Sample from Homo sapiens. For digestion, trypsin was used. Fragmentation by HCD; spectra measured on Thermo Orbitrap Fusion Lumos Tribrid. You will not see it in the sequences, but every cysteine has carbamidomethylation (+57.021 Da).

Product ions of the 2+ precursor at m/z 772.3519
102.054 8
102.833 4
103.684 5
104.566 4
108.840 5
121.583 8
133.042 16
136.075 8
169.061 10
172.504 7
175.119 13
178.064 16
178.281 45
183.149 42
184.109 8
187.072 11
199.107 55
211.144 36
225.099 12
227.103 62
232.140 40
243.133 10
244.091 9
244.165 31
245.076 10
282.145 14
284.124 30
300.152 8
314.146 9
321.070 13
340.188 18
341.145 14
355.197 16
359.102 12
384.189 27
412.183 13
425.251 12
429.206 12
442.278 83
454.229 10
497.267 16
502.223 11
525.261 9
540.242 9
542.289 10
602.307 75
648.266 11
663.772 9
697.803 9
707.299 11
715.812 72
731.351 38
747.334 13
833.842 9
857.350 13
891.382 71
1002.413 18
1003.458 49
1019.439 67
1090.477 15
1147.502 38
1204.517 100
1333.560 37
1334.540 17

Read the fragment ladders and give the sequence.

The precursor appears at m/z 772.3519 with charge 2+; its neutral mass is 1542.689 Da.

The y series goes from the C-terminus, and its starting value is water plus a proton (19.018):
y1 175.119: +156.101 = R
y2 232.140: +57.021 = G
y4 442.278: +210.138 = a mass that would fit L/I + P
y5 602.307: +160.029 = C(+57.02)
y6 731.351: +129.044 = E
y7 891.382: +160.031 = C(+57.02)
y8 1019.439: +128.057 = Q
y9 1090.477: +71.038 = A
y10 1147.502: +57.025 = G
y11 1204.517: +57.015 = G
y12 1333.560: +129.043 = E
Last y -> MH+ (whole peptide): 210.14 = a mass that would fit L/I + P

Here is the b series, read from the N-terminus and starting from a proton (1.007):
b2 211.144: +210.137 = a mass that would fit L/I + P
b3 340.188: +129.044 = E
b ion 454.229: +114.041 = tentatively N, or G + G

Together the steps give <210.137>EGGAQCEC<210.138>GR, with each open stretch written as its mass.

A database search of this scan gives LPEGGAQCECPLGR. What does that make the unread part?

210.137 = LP (calculated 210.137)
210.138 = PL (calculated 210.137)
The whole peptide comes to 1542.692 Da, against 1542.689 measured.

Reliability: 99%
Ion assignments:
175.119: y1+
232.140: y2+
442.278: y4+
602.307: y5+
731.351: y6+
891.382: y7+
1019.439: y8+
1090.477: y9+
1147.502: y10+
1204.517: y11+
1333.560: y12+
715.812: y13++
211.144: b2+
340.188: b3+
454.229: b5+
425.251: y4-NH3+
1002.413: y8-NH3+
707.299: y13-NH3++
183.149: a2+
169.061: internal-EG-H2O
187.072: internal-EG
199.107: internal-PE-CO
227.103: internal-PE
244.091: internal-EGG
284.124: internal-PEG
314.146: internal-GGAQ
341.145: internal-PEGG
412.183: internal-PEGGA
540.242: internal-PEGGAQ
102.054: immonium E
133.042: immonium C(cam)